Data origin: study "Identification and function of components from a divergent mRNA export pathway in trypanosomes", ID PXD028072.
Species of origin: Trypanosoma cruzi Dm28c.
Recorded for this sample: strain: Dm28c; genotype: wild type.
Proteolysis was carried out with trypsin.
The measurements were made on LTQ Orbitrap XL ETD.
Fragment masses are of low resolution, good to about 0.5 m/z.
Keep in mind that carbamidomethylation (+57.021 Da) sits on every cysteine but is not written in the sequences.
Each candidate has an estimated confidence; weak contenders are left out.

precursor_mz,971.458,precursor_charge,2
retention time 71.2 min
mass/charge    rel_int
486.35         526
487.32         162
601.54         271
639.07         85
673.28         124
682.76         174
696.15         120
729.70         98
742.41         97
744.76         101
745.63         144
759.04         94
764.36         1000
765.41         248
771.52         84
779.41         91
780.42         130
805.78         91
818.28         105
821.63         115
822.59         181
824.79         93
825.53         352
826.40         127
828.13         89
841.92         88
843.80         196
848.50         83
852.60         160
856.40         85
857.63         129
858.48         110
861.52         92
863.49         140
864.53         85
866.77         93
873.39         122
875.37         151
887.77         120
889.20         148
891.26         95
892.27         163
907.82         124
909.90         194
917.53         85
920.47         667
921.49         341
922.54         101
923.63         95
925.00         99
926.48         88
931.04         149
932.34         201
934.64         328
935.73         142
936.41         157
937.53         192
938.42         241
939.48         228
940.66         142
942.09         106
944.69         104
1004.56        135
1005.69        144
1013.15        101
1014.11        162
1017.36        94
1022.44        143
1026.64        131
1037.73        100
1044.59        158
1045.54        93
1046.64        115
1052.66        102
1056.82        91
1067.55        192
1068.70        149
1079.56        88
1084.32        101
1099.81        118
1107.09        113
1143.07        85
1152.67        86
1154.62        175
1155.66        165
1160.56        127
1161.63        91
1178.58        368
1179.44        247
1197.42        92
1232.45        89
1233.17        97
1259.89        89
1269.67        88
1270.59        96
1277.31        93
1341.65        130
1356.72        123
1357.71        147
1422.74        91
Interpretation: DLEDLSDSFGVYDPTLR - 99%
Modifications: none | Share of listed intensity explained: 36% | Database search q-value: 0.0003 | Precursor neutral mass: 1940.901 Da
Assignments: y4+ 486.35, y4+ M+1 487.32, b6+ 673.28, y6+ 764.36, y6+ M+1 765.41, y15++ 857.63, y7+ 863.49, y7+ M+1 864.53, b8+ 875.37, y8+ 920.47, y8+ M+1 921.49, b9+ 1022.44, y9+ 1067.55, y9+ M+1 1068.70, b10+ 1079.56, y10+ 1154.62, b11-H2O+ 1160.56, b11-H2O+ M+1 1161.63, b11+ 1178.58, b11+ M+1 1179.44, y11+ 1269.67, b12+ 1341.65, y12+ 1356.72